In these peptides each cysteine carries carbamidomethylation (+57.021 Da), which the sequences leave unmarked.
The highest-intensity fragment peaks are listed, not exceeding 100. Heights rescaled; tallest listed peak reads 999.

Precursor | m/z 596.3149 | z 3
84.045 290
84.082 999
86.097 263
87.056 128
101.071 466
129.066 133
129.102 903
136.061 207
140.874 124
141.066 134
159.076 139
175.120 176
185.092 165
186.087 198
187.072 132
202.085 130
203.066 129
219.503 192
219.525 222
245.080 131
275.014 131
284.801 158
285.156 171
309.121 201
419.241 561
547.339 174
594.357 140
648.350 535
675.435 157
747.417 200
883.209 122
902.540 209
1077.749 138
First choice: none found
Neutral mass: 1785.923 Da

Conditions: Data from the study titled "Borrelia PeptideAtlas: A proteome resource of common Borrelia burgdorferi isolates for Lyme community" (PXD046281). The origin of the sample is Borreliella burgdorferi. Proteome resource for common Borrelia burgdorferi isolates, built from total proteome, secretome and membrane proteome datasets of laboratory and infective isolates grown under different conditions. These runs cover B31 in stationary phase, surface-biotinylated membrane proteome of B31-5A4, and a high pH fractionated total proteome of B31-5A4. Sample details: strain: B31-5A4; method: Q Exactive.